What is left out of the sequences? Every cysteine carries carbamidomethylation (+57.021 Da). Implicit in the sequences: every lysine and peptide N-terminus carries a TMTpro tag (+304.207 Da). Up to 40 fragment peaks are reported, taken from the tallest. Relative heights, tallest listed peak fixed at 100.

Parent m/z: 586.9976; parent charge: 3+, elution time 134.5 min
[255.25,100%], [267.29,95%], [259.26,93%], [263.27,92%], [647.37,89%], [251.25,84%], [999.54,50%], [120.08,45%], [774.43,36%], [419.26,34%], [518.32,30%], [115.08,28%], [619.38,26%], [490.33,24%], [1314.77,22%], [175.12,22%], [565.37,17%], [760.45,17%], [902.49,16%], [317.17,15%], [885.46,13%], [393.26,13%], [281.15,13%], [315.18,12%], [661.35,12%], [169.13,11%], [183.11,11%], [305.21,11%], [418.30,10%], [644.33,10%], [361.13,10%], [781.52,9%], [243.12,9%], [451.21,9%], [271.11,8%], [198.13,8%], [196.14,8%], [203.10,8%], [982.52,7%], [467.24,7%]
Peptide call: NVEIPQLNQLMR (confidence 0.99)
Chemical formula: C70[13C]7H132N20[15N]2O22S; Calculated mass: 1757.9783 Da; Intensity explained: 32%; Cleavages seen: 8 of 11; Order not fixed by the main ion series: N8-M11
Assigned peaks: 175.12 is y1; 305.21 is tag ion; 419.26 is b1; 490.33 is a2; 518.32 is b2; 647.37 is b3; 661.35 is y5; 760.45 is b4; 774.43 is y6; 885.46 is y7-17; 902.49 is y7; 982.52 is y8-17; 999.54 is y8

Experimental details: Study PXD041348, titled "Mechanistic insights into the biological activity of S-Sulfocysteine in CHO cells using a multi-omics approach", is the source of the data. Taxon: Cricetulus griseus. The sample: run type: fraction series; strain: CHO-K1 GS; material: cells; extract: tryptic peptides, high pH reversed-phase fraction; fraction: fraction 3. Protease: trypsin. Instrument | timsTOF Pro.